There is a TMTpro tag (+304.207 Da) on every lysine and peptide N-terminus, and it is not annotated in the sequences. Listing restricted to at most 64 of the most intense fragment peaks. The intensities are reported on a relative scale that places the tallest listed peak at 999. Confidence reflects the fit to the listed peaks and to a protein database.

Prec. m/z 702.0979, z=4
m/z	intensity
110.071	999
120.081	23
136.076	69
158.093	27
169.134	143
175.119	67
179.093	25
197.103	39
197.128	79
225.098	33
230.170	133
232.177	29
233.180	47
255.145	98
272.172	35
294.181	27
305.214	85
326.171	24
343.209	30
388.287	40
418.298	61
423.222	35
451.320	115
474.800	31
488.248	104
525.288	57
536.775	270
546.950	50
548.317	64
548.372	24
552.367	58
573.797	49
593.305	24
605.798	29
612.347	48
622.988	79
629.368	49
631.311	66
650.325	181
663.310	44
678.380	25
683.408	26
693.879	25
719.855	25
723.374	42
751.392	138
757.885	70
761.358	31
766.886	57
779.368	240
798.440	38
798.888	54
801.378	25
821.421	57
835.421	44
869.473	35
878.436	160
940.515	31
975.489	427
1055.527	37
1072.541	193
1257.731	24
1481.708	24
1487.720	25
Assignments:
y1+: 175.119
y2+: 272.172
y3+: 343.209
y5+: 593.305
y6+: 650.325
y7+: 779.368
y8+: 878.436
y9+: 975.489
y9++: 488.248
y10+: 1072.541
y10++: 536.775
b1+: 418.298
b3+: 678.380
b7++: 605.798
b8++: 663.310
b9++: 719.855
b11++: 798.888
y1-NH3+: 158.093
y2-NH3+: 255.145
y7-H2O+: 761.358
internal PV-CO: 169.134
internal SH-CO: 197.103
internal PV: 197.128
internal SH: 225.098
internal PPV: 294.181
internal PVE: 326.171
internal PPVE: 423.222
imm. H: 110.071
imm. Y: 136.076
intact tag: 305.214
ID: LMENM[+15.9949]RN[+0.9840]DIASHPPVEGSYAPR - 0.60; LMEN[+0.9840]M[+15.9949]RNDIASHPPVEGSYAPR - 0.30; LM[+15.9949]ENMRN[+0.9840]DIASHPPVEGSYAPR - 0.05
The doubt is over which residue is modified.
Measured neutral mass: 2804.362 Da

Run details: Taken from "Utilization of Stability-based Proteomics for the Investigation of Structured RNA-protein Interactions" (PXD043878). The sample under study is from Homo sapiens. Recorded for this sample: strain: LNCaP; material: nuclear lysate. Proteolysis was carried out with trypsin. The mass spectrometer used was Orbitrap Exploris 480, with HCD as the fragmentation method.